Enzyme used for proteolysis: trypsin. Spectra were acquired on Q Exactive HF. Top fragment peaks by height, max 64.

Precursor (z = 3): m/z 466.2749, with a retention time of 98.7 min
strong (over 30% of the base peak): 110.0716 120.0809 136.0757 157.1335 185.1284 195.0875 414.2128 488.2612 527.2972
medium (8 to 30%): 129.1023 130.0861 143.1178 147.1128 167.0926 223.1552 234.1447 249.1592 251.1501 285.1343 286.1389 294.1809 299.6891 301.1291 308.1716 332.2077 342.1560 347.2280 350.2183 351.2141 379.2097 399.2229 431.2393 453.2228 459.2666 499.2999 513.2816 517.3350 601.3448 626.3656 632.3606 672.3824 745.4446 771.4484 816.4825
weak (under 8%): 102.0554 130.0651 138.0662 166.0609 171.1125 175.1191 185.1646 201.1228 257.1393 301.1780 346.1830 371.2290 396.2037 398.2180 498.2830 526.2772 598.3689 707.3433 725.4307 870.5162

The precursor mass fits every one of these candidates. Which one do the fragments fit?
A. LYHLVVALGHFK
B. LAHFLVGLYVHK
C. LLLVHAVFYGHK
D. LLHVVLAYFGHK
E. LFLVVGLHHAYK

Select A (LYHLVVALGHFK).

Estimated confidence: 99%
Ions assigned: immonium H at 110.0716 | immonium F at 120.0809 | y1-H2O at 129.1023 | y1-NH3 at 130.0861 | immonium Y at 136.0757 | internal VA-CO at 143.1178 | y1 at 147.1128 | internal GH-CO at 167.0926 | internal VA at 171.1125 | internal GH at 195.0875 | internal HL-CO at 223.1552 | a2 at 249.1592 | internal HL at 251.1501 | internal HF-CO at 257.1393 | internal HF at 285.1343 | y2 at 294.1809 | internal YH at 301.1291 | y5++ at 301.1780 | internal LGH at 308.1716 | internal GHF at 342.1560 | internal HLV at 350.2183 | internal ALGH at 379.2097 | b3-H2O at 396.2037 | b3 at 414.2128 | y3 at 431.2393 | y4 at 488.2612 | a4 at 499.2999 | internal YHLV at 513.2816 | b4 at 527.2972 | a5 at 598.3689 | y5 at 601.3448 | b5 at 626.3656 | y6 at 672.3824 | b6 at 725.4307 | y7 at 771.4484 | y8 at 870.5162
Likely also present: LALDGLLSK (2+), giving b2 at 185.1284 | y2 at 234.1447 | y3 at 347.2280 | y5 at 517.3350 | y6 at 632.3606 | y7 at 745.4446 | y8 at 816.4825